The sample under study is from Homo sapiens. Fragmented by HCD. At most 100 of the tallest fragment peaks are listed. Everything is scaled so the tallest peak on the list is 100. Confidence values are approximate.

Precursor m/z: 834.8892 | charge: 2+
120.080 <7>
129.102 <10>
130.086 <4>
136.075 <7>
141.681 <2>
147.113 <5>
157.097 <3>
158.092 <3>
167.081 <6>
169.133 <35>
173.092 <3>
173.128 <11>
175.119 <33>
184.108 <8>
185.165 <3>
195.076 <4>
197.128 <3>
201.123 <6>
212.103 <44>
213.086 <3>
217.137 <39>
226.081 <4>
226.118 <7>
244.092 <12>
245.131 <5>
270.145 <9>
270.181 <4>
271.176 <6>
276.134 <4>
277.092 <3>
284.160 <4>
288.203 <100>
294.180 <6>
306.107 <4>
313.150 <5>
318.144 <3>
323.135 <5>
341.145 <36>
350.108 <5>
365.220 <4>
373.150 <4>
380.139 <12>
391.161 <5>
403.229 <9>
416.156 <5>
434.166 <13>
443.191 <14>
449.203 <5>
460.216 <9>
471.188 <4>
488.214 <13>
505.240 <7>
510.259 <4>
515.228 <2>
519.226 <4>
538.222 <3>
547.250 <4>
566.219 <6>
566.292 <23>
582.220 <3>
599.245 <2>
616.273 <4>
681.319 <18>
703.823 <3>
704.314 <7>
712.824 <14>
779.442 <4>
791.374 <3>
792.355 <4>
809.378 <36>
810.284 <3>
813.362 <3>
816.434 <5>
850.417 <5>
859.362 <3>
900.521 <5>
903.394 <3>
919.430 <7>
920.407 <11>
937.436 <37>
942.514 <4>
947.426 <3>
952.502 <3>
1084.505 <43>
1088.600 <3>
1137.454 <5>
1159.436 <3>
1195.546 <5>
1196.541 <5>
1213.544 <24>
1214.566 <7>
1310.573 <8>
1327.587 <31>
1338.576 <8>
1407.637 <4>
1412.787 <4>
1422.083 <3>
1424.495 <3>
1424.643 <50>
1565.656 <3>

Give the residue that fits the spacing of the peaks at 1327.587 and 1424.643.
A difference of 97.056 is observed; it matches proline (P), residue mass 97.053.

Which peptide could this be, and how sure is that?
  IMPNEFQQDYDIR: confident

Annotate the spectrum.
- imm F, 120.080
- imm Y, 136.075
- y(1)-NH3, 158.092
- y(1), 175.119
- int. PN-CO, 184.108
- int. PN, 212.103
- a(2), 217.137
- int. NE-H2O, 226.081
- int. NE, 244.092
- b(2), 245.131
- y(2)-NH3, 271.176
- int. FQ, 276.134
- y(2), 288.203
- int. PNE-H2O, 323.135
- int. PNE, 341.145
- int. NEF-H2O, 373.150
- int. NEF, 391.161
- y(3), 403.229
- y(7)-H2O(2+), 460.216
- int. PNEF, 488.214
- y(4), 566.292
- int. PNEFQ, 616.273
- y(5), 681.319
- y(11)-H2O(2+), 703.823
- y(11)-NH3(2+), 704.314
- y(11)(2+), 712.824
- y(6)-H2O, 791.374
- y(6)-NH3, 792.355
- y(6), 809.378
- y(7)-H2O, 919.430
- y(7)-NH3, 920.407
- y(7), 937.436
- y(8), 1084.505
- y(9)-H2O, 1195.546
- y(9)-H2O isotope, 1196.541
- y(9), 1213.544
- y(10)-NH3, 1310.573
- y(10), 1327.587
- y(11), 1424.643

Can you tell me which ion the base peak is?
m/z 288.203 is labelled y(2), which refers to the last 2 residues (IR), charge 1+.

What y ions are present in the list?
y1, y2, y3, y4, y5, y6, y7, y8, y9, y10 and y11.

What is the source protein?
Lymphocyte antigen 75 (LY75, O60449), residues 738 to 750.